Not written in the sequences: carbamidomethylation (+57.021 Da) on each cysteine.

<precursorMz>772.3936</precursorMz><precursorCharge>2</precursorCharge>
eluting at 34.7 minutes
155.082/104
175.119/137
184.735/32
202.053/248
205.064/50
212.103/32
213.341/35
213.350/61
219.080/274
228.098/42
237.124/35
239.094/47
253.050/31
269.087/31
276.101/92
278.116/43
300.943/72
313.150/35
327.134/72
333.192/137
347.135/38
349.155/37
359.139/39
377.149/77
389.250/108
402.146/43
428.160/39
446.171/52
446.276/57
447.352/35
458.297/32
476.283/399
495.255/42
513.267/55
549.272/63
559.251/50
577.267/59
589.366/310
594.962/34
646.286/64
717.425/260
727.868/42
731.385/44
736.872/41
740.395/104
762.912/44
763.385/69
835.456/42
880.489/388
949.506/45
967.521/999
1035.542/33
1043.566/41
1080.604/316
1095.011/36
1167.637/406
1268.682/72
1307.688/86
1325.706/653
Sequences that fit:
#1 AM(+15.99)GTSLSYQISK(+86.04)R [high]
Theoretical neutral mass: 1542.7712 Da
Backbone bonds with an ion: 12 of 12
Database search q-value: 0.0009
Peak annotations: 155.082 -> b(2)-64 | 175.119 -> y(1) | 205.064 -> M(+15.99)G internal | 212.103 -> b(3)-64 | 219.080 -> b(2) | 276.101 -> b(3) | 313.150 -> b(4)-64 | 349.155 -> a(4) | 359.139 -> b(4)-18 | 377.149 -> b(4) | 389.250 -> y(2) | 446.171 -> b(5)-18 | 476.283 -> y(3) | 513.267 -> b(6)-64 | 549.272 -> a(6) | 559.251 -> b(6)-18 | 577.267 -> b(6) | 589.366 -> y(4) | 646.286 -> b(7)-18 | 717.425 -> y(5) | 727.868 -> y(12)-18^2 | 736.872 -> y(12)^2 | 740.395 -> parent-64^2 | 763.385 -> parent-18^2 | 880.489 -> y(6) | 949.506 -> y(7)-18 | 967.521 -> y(7) | 1080.604 -> y(8) | 1167.637 -> y(9) | 1268.682 -> y(10) | 1307.688 -> y(11)-18 | 1325.706 -> y(11)

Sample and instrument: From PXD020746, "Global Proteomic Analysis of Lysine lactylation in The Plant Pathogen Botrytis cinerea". Sample conditions: organism: Botrytis cinerea; strain: B05.10; material: mycelium; genotype: wild type; medium: YEPD; extract: anti-lactyllysine enriched tryptic peptides. The protease used was trypsin. How were the spectra acquired? On Q Exactive HF, using HCD.